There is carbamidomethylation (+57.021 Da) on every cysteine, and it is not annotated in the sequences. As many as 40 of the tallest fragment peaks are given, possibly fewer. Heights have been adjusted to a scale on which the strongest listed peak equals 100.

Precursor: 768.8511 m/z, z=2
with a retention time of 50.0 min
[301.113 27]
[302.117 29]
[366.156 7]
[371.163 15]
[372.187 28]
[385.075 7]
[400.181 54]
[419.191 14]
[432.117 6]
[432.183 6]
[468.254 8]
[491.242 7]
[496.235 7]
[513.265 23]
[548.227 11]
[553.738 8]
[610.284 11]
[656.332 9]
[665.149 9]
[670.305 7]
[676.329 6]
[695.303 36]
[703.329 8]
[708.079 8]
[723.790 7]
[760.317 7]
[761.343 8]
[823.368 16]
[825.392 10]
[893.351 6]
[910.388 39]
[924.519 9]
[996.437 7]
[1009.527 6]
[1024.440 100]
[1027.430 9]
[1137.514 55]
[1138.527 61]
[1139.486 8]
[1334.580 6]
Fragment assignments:
301.113	b3+
372.187	a4+
400.181	b4+
419.191	y3+
496.235	b5-NH3+
513.265	b5+
548.227	y4+
610.284	b6-NH3+
695.303	y5+
823.368	y6+
893.351	y7-NH3+
910.388	y7+
1024.440	y8+
1137.514	y9+
1138.527	y9+ isotope
Candidate: GENVINSQFEEDR [0.99]
Modified residues: none
Chemical formula: C63H97N19O26
Theoretical neutral mass: 1535.6852 Da
Mass error: +1.6 ppm
Explained intensity: 69%
Bond coverage: 8 of 12
Source protein: Large ribosomal subunit protein bL9 (rplI, B8GVN4)
Observed mass: 1535.688 Da
Order not fixed by the main ion series: G1-N3, E11-R13

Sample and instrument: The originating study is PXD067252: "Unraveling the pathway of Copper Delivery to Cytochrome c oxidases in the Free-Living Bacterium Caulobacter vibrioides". The sample was sourced from Caulobacter vibrioides NA1000. Recorded for this sample: strain: NA1000; material: whole cells. Enzymatic digestion was performed using trypsin. Note that the instrument was timsTOF Pro.